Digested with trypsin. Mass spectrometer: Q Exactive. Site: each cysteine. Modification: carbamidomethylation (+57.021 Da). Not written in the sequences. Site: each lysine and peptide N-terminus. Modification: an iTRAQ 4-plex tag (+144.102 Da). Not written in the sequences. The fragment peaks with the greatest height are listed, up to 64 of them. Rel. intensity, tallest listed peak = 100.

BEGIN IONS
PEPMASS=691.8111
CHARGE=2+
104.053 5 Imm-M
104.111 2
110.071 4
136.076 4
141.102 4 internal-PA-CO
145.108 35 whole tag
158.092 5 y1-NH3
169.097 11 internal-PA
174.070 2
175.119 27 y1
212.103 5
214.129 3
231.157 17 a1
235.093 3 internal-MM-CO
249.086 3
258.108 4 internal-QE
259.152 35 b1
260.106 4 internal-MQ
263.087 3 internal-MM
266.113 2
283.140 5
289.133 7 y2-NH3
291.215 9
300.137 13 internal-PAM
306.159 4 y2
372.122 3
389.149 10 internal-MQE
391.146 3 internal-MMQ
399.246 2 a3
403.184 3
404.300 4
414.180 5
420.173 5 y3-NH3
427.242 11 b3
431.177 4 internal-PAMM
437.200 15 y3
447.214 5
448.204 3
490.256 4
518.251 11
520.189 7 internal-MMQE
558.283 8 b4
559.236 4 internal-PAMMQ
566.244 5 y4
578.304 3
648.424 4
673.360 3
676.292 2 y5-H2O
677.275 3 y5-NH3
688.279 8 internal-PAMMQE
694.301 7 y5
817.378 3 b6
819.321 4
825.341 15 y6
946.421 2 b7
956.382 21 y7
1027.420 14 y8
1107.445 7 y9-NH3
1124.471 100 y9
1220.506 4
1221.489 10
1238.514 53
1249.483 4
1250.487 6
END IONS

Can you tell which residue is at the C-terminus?
Arginine, symbol R.

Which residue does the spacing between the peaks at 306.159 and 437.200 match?
The interval measures 131.041 and matches methionine (M), residue mass 131.040.

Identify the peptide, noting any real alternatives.
NPAMMQEMMR 99%

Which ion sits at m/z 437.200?
The identity of the m/z 437.200 peak is y3: the last 3 residues (MMR), charge 1+.

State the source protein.
Ubiquilin-4 (Ubqln4, Q99NB8), residues 249 to 258 (shared; other genes: 2).